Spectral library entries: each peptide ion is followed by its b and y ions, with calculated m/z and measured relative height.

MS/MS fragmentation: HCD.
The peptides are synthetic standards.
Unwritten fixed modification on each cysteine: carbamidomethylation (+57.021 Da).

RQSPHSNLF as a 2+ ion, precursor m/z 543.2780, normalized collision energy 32
166.086 11 "y1+"
279.170 6 "y2+"
285.167 2 "b2+"
303.659 23 "b5++"
347.175 22 "b6++"
372.199 9 "b3+"
404.196 100 "b7++"
460.738 37 "b8++"
469.252 3 "b4+"
480.245 1 "y4+"
606.311 23 "b5+"
617.304 1 "y5+"
693.343 8 "b6+"
714.357 2 "y6+"
807.386 10 "b7+"
920.470 1 "b8+"

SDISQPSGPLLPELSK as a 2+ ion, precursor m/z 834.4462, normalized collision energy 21
147.113 1 "y1+"
203.066 1 "b2+"
234.145 3 "y2+"
316.150 13 "b3+"
347.229 1 "y3+"
403.182 7 "b4+"
476.271 1 "y4+"
531.241 23 "b5+"
569.329 9 "y11++"
573.324 32 "y5+"
628.294 1 "b6+"
633.359 5 "y12++"
676.875 7 "y13++"
686.408 3 "y6+"
715.326 1 "b7+"
733.417 4 "y14++"
772.347 2 "b8+"
896.545 5 "y8+"
953.567 5 "y9+"
982.484 2 "b10+"
1040.599 3 "y10+"
1095.568 18 "b11+"
1137.651 100 "y11+"
1265.710 3 "y12+"
1321.663 1 "b13+"
1352.742 3 "y13+"
1434.747 2 "b14+"
1521.780 1 "b15+"

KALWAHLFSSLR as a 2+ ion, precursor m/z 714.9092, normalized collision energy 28
175.119 36 "y1+"
200.139 14 "b2+"
313.223 23 "b3+"
462.267 11 "y4+"
499.303 26 "b4+"
570.340 22 "b5+"
609.336 44 "y5+"
615.343 84 "y10++"
650.862 46 "y11++"
707.399 24 "b6+"
722.420 36 "y6+"
820.483 16 "b7+"
859.478 100 "y7+"
930.516 100 "y8+"
967.551 16 "b8+"
1116.595 84 "y9+"
1229.679 23 "y10+"

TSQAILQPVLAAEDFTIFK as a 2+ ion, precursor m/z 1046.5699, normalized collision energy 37
147.113 7 "y1+"
189.087 4 "b2+"
294.181 26 "y2+"
317.146 40 "b3+"
388.183 100 "b4+"
407.265 11 "y3+"
501.267 30 "b5+"
508.313 14 "y4+"
614.351 6 "b6+"
655.381 21 "y5+"
770.408 13 "y6+"
899.451 8 "y7+"
970.488 16 "y8+"
1041.525 7 "y9+"
1154.609 9 "y10+"
1350.730 30 "y12+"
1591.873 7 "y14+"

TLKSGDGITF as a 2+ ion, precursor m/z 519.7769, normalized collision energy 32
166.086 84 "y1+"
215.139 12 "b2+"
267.134 100 "y2+"
330.172 3 "b7++"
343.234 3 "b3+"
386.714 2 "b8++"
430.266 4 "b4+"
437.237 10 "b9++"
437.239 10 "y4+"
487.287 2 "b5+"
602.314 6 "b6+"
609.288 1 "y6+"
659.336 38 "b7+"
696.320 1 "y7+"
772.420 31 "b8+"
824.415 17 "y8+"
873.468 7 "b9+"
937.499 1 "y9+"

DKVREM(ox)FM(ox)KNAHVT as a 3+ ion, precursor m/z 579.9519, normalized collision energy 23
120.066 13 "y1+"
219.134 46 "y2+"
244.129 6 "b2+"
482.239 6 "y8++"
535.244 16 "b8++"
541.273 10 "y5+"
555.757 7 "y9++"
599.291 6 "b9++"
669.368 6 "y6+"
691.831 9 "b11++"
698.329 6 "y11++"
747.863 39 "y12++"
760.361 100 "b12++"
809.895 14 "b13++"

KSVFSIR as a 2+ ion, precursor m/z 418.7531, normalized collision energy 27
175.119 5 "y1+"
216.134 3 "b2+"
288.203 1 "y2+"
311.190 1 "y5++"
315.203 2 "b3+"
375.235 7 "y3+"
462.271 1 "b4+"
522.303 24 "y4+"
549.303 1 "b5+"
621.372 33 "y5+"
708.404 100 "y6+"